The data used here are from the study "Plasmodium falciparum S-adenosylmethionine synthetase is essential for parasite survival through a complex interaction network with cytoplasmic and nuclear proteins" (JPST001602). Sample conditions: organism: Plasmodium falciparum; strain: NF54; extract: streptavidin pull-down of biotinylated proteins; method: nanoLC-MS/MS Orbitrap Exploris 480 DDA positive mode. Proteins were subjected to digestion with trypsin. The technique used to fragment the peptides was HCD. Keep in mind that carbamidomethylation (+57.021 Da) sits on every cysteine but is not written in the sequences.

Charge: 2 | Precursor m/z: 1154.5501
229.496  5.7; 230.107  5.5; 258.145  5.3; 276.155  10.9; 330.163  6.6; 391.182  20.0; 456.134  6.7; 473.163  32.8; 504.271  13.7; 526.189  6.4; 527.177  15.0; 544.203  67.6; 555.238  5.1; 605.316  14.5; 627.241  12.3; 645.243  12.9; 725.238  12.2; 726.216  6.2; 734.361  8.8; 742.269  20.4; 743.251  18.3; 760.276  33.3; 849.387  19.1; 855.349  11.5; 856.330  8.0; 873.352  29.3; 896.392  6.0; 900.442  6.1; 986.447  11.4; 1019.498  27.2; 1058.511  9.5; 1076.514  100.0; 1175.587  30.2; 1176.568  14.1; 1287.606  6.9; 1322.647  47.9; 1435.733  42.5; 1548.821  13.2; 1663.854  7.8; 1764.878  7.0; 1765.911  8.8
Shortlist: {"(ac)-SDNNATDILFVGGIDETIDEK": "99%"}
Precursor mass error: +4.4 ppm
Backbone bonds with an ion: 15 of 20
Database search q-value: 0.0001
Neutral mass: 2307.086 Da
Matched peaks: [(276.155, "y2"), (391.182, "y3"), (504.271, "y4"), (605.316, "y5"), (734.361, "y6"), (849.387, "y7"), (1019.498, "y9"), (1076.514, "y10"), (1175.587, "y11"), (1322.647, "y12"), (1435.733, "y13"), (1548.821, "y14"), (1663.854, "y15"), (1764.878, "y16"), (473.163, "b4"), (544.203, "b5"), (645.243, "b6"), (760.276, "b7"), (873.352, "b8"), (986.447, "b9"), (258.145, "y2-H2O"), (1058.511, "y10-H2O"), (456.134, "b4-NH3"), (526.189, "b5-H2O"), (527.177, "b5-NH3"), (627.241, "b6-H2O"), (742.269, "b7-H2O"), (743.251, "b7-NH3"), (855.349, "b8-H2O"), (856.330, "b8-NH3")]